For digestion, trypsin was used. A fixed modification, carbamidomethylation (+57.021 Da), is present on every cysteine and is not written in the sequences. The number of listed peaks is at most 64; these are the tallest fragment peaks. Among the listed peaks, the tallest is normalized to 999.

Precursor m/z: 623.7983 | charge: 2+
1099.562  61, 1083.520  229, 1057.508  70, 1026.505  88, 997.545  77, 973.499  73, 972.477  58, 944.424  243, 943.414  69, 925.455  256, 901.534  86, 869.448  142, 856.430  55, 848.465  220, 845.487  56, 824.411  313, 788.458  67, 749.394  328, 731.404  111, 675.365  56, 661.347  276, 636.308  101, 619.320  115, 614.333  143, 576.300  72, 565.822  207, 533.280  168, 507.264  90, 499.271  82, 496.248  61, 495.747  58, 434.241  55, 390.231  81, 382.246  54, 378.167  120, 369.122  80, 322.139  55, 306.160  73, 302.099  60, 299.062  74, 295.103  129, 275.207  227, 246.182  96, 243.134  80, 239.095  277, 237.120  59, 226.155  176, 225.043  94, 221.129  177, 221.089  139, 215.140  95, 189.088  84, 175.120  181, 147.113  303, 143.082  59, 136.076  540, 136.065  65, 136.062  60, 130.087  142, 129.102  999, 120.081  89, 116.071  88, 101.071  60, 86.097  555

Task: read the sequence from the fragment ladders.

Since the precursor at m/z 623.7983 has charge 2+, its neutral mass is 1245.582 Da.

The y series goes from the C-terminus, and its starting value is water plus a proton (19.018):
y1 175.120: +156.102 = R
y2 306.160: +131.040 = M
y4 533.280: +227.120 = a gap consistent with A + R, or L/I + N, or Q + V
y5 661.347: +128.067 = Q
y6 824.411: +163.064 = Y
y7 925.455: +101.044 = T
y8 1026.505: +101.050 = T
y9 1083.520: +57.015 = G
Mass difference, last y ion to MH+: 163.07 = Y

b ladder (N-terminus first), start = proton (1.007):
b2 221.089: +220.082 = a gap consistent with G + Y
b3 322.139: +101.050 = T

The steps fix YGTTYQ<gap 227.120>MR, where a mass stands for residues that they leave open.

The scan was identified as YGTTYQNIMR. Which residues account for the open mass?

Gap 227.120 -> NI (227.127)
Whole peptide: calculated 1245.581 Da, measured 1245.582.

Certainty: 0.99
Peak assignments:
- y1, 175.120
- y2, 306.160
- y4, 533.280
- y5, 661.347
- y6, 824.411
- y7, 925.455
- y8, 1026.505
- y9, 1083.520
- b2, 221.089
- b3, 322.139
- L/I immonium, 86.097
- Q immonium, 101.071
- Y immonium, 136.076